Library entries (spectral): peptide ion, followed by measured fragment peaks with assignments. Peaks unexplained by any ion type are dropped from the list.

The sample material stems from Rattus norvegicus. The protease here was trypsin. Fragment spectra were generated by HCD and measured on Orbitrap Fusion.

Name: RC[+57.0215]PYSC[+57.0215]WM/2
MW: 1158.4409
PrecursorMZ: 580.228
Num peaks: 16
133.043 13 C(cam) immonium
136.075 19 Y immonium
150.058 23 y1+
159.092 100 W immonium
317.140 8 b2+
332.650 7 b5++
336.138 13 y2+
549.260 6 a4+
577.255 17 b4+
636.295 7 a5+
646.276 9 b5-H2O+
664.286 22 b5+
796.325 27 a6+
824.314 80 b6+
982.403 18 a7+
1010.396 14 b7+
Probability: 98%

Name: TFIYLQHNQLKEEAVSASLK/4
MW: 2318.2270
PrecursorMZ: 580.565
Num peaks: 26
110.071 6 H immonium
120.081 23 F immonium
129.103 18 y1-H2O+
130.087 5 y1-NH3+
136.076 21 Y immonium
147.113 14 y1+
221.129 100 a2+
249.124 24 b2+
249.160 23 int IY-CO
277.156 10 int IY
505.302 10 y5+
537.308 5 int FIYL
598.993 6 y16+++
599.326 10 y16+++ 13C
604.367 6 y6+
653.352 24 y17+++
675.404 8 y7+
691.041 30 y18+++
708.889 10 y13++
777.418 14 y14++
804.453 7 y8+
832.932 8 y15-NH3++
841.447 11 y15++
897.995 18 y16++
933.491 10 y9+
979.522 14 y17++
Probability: 99%

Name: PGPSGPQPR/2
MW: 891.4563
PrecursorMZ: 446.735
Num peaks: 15
112.087 2 R-NH3 immonium
127.086 6 a2+
155.081 10 b2+
175.120 2 y1+
249.144 5 y4++
255.146 4 y2-NH3+
283.140 5 int GPQ
311.172 12 a4+
312.165 4 y6-H2O++
339.167 15 b4+
368.191 2 a5+
396.186 11 b5+
400.228 3 y3+
497.282 46 y4+
554.303 100 y5+
Probability: 95%

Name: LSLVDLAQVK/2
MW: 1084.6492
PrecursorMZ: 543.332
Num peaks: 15
129.102 28 y1-H2O+
147.113 27 y1+
173.129 100 a2+
201.123 78 b2+
246.183 11 y2+
296.198 33 b3-H2O+
374.235 15 y3+
445.279 22 y4+
528.300 11 b5+
534.331 21 precursor-H2O++
673.388 90 y6+
772.458 75 y7+
885.536 65 y8+
886.545 68 y8+ 13C
972.570 42 y9+
Probability: 99%

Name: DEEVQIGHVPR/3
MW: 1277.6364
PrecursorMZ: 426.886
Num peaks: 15
110.071 25 H immonium
217.081 100 a2+
245.077 45 b2+
272.174 62 y2+
283.166 26 y5++
357.175 15 int EVQ
371.239 22 y3+
395.224 55 y7-NH3++
453.272 28 y8++
508.302 17 y4+
508.786 21 y9-H2O++
517.788 27 y9++
565.318 76 y5+
678.407 42 y6+
806.461 17 y7+
Probability: 99%

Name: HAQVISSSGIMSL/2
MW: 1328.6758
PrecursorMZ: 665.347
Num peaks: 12
110.071 32 H immonium
132.101 13 y1+
201.123 28 y2-H2O+
219.134 59 y2+
341.217 16 int QVI
425.216 29 b9-H2O++
549.314 28 b5+
849.416 27 b9-H2O+
867.430 100 b9+
952.525 17 a10+
980.516 92 b10+
1111.556 24 b11+
Probability: 99%